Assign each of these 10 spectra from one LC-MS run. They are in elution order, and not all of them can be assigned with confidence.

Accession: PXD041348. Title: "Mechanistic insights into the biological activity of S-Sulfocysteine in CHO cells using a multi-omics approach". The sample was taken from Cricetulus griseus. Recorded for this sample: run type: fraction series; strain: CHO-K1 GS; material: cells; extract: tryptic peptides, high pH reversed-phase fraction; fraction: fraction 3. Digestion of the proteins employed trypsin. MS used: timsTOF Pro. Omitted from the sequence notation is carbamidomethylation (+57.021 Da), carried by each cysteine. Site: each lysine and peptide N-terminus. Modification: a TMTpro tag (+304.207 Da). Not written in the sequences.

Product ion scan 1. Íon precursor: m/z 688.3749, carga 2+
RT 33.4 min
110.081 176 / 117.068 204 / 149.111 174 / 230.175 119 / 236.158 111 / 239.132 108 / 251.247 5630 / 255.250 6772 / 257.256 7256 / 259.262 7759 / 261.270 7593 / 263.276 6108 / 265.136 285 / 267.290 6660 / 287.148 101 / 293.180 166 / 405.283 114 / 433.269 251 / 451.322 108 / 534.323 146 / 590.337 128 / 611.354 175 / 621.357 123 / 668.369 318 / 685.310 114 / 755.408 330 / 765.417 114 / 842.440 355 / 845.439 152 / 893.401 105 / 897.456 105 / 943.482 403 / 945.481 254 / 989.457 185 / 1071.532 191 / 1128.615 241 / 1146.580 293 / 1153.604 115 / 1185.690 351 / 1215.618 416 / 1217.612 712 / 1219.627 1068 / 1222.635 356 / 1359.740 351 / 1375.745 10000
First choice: QTSSGCK (confidence 0.90)
PTMs: only the fixed ones | Chemical formula: C44[13C]14H100N12[15N]4O19S | Explained intensity: 3% | Neutral mass: 1374.735 Da
Peak annotations:
- y1, 451.32
- y2, 611.35
- y3, 668.37
- y4, 755.41
- y5, 842.44
- y6, 943.48
- b2, 534.32
- b3, 621.36
- b5, 765.42
- a1, 405.28

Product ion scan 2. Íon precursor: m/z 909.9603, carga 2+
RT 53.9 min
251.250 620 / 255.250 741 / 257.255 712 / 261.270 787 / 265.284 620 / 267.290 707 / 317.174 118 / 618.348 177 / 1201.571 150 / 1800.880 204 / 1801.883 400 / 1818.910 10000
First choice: NQAPGQAGASQWGSR (confidence 0.60)
Neutral mass: 1817.906 Da
Peak annotations:
- y12, 1201.57
- b3, 618.35
- p, 1818.91

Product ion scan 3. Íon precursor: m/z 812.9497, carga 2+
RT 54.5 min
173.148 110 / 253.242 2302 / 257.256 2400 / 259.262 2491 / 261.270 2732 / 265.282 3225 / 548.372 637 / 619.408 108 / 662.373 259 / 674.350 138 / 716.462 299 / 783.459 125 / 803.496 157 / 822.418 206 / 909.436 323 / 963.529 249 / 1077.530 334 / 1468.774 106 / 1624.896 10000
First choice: GASAACSPAPK (confidence 0.90)
PTMs: only the fixed ones | Chemical formula: C57[13C]14H119N15[15N]4O21S | Explained intensity: 48% | Protein's organism: Cricetulus griseus | Neutral mass: 1623.885 Da
Peak annotations:
- y2, 548.37
- y3, 619.41
- y4, 716.46
- y5, 803.50
- y6, 963.53
- b5, 662.37
- b6, 822.42
- b7, 909.44
- b9, 1077.53
- p, 1624.90

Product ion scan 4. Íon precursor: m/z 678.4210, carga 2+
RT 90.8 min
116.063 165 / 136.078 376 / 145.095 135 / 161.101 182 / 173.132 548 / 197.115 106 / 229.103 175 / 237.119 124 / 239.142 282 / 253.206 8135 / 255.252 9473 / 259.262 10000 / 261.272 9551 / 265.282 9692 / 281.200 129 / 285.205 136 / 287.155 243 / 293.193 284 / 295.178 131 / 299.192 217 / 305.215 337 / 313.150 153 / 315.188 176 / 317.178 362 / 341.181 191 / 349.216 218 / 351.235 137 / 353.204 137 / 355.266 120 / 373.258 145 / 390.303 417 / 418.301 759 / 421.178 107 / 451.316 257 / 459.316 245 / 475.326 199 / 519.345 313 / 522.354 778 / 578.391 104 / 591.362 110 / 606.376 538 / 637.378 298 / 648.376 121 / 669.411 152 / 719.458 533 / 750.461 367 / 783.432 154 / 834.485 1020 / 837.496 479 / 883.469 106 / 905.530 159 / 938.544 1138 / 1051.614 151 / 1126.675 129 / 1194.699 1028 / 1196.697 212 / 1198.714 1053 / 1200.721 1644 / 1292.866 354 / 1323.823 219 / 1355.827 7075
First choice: ITSLDAK (confidence 0.90)
PTMs: only the fixed ones | Chemical formula: C48[13C]14H108N10[15N]4O18 | Explained intensity: 20% | Neutral mass: 1354.827 Da
Peak annotations:
- y1, 451.32
- y2, 522.35
- y3, 637.38
- y4, 750.46
- y5, 837.50
- y6, 938.54
- b1, 418.30
- b2, 519.35
- b3, 606.38
- b4, 719.46
- b5, 834.49
- b6, 905.53
- a1, 390.30
- p-H2O++, 669.41
- p, 1355.83
- cleaved tag, 305.22

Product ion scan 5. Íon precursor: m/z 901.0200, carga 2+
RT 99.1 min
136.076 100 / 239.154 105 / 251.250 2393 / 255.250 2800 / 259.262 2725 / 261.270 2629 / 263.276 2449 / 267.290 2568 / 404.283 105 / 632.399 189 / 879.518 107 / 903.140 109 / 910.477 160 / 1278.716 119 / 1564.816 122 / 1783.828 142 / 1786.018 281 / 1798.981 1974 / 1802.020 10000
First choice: LVDYQAQVEK (confidence 0.60)
Neutral mass: 1800.025 Da
Peak annotations:
- b3, 632.40
- immonium Y, 136.08

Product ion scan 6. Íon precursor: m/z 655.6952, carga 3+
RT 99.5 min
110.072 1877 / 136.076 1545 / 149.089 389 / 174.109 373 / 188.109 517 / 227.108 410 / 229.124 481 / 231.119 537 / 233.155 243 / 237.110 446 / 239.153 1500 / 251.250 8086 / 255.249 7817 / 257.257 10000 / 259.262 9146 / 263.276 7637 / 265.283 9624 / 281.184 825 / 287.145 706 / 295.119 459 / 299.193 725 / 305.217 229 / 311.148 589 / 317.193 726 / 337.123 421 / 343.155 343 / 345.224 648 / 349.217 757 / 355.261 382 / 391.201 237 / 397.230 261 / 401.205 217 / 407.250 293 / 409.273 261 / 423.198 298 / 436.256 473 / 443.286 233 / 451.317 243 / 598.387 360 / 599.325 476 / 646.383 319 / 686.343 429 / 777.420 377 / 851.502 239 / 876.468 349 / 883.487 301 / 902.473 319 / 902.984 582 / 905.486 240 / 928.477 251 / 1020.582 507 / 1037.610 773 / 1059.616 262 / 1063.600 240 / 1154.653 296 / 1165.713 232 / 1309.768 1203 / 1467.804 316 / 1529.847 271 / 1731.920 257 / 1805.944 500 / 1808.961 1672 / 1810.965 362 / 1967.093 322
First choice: MYSIEPADRFK (confidence 0.90)
PTMs: only the fixed ones | Chemical formula: C77[13C]14H143N17[15N]4O24S | Explained intensity: 7% | Neutral mass: 1964.064 Da
Peak annotations:
- y1, 451.32
- y2, 598.39
- y6, 1037.61
- y10, 1529.85
- b1, 436.26
- b2, 599.33
- b3, 686.34
- b5, 928.48
- y4-H2O, 851.50
- y6-NH3, 1020.58
- immonium Y, 136.08
- cleaved tag, 305.22

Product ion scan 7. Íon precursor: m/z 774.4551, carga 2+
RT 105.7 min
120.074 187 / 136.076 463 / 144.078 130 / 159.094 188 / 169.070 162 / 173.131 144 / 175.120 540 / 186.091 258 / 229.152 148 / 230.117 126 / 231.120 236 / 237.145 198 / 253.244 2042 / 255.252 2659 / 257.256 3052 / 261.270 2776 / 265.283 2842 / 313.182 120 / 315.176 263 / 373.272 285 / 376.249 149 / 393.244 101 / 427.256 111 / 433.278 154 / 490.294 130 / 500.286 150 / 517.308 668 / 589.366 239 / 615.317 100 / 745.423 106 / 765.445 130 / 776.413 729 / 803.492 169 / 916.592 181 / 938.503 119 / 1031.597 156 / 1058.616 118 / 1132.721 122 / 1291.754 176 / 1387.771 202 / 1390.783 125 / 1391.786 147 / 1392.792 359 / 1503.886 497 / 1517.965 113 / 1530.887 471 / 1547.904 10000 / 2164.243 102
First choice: ANVTILDTQIR (confidence 0.90)
PTMs: only the fixed ones | Chemical formula: C61[13C]7H119N17[15N]2O21 | Explained intensity: 39% | Neutral mass: 1546.896 Da
Peak annotations:
- y1, 175.12
- y4, 517.31
- y6, 745.42
- y9, 1058.62
- b1, 376.25
- b2, 490.29
- b3, 589.37
- b5, 803.49
- b6, 916.59
- b7, 1031.60
- y4-NH3, 500.29
- y5-NH3, 615.32
- p-H2O++, 765.45
- p, 1547.90

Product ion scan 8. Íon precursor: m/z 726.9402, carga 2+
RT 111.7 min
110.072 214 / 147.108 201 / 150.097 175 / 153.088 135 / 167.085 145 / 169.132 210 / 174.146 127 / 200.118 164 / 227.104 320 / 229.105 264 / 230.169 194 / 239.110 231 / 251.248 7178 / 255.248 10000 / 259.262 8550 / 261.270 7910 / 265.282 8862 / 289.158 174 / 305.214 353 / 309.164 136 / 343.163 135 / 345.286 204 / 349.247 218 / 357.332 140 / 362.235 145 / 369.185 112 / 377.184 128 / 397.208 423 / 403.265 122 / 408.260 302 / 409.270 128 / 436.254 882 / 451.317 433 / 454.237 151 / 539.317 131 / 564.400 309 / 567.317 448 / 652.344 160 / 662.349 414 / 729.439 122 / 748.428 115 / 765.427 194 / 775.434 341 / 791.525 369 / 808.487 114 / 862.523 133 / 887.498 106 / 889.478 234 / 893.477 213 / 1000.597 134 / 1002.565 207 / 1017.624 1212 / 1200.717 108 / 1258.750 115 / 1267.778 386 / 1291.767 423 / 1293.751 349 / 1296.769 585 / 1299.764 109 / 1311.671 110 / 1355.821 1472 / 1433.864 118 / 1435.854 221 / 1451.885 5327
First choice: MPEINIK (confidence 0.90)
PTMs: only the fixed ones | Chemical formula: C53[13C]14H115N11[15N]4O17S | Explained intensity: 8% | Neutral mass: 1451.866 Da
Peak annotations:
- y1, 451.32
- y2, 564.40
- y4, 791.53
- y6, 1017.62
- b1, 436.25
- b3, 662.35
- b4, 775.43
- b5, 889.48
- b6, 1002.57
- y6-NH3, 1000.60
- a1, 408.26
- cleaved tag, 305.21

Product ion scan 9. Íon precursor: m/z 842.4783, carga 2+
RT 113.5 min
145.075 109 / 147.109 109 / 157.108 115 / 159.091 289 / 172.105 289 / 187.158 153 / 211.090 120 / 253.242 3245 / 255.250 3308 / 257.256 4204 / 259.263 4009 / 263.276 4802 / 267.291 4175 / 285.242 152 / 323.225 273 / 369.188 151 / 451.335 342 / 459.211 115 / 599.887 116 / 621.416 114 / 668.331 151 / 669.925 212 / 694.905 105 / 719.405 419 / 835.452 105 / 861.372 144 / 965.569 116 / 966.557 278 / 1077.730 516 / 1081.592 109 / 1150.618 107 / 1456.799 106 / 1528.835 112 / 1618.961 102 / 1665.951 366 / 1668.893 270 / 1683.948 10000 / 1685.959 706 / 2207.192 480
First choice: IWDAESGGLK (confidence 0.60)
Neutral mass: 1682.942 Da
Peak annotations:
- y3, 621.42
- y7, 965.57
- b3, 719.41
- p, 1683.95
- immonium W, 159.09

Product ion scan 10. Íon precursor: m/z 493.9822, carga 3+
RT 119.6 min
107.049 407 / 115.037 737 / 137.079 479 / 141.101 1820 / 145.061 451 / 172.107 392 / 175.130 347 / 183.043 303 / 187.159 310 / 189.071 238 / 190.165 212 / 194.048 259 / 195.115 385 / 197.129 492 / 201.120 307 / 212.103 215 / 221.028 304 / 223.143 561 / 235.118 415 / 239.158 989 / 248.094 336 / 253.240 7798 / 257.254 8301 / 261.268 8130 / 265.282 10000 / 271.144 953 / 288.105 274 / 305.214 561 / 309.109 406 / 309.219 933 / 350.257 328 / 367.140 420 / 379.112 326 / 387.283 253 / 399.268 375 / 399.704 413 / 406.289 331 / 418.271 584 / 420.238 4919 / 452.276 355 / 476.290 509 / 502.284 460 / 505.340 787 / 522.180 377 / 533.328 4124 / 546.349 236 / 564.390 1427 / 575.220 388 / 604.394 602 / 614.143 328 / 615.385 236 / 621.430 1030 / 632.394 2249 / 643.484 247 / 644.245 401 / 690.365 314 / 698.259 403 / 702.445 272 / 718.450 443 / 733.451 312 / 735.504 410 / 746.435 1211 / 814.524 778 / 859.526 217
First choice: DLVNIGLK (confidence 0.95)
PTMs: only the fixed ones | Chemical formula: C55[13C]14H120N12[15N]4O18 | Explained intensity: 21% | Protein's organism: Cricetulus griseus | Neutral mass: 1478.925 Da
Peak annotations:
- y3, 621.43
- b1, 420.24
- b2, 533.33
- b3, 632.39
- b4, 746.44
- b5, 859.53
- a2, 505.34
- a3, 604.39
- cleaved tag, 305.21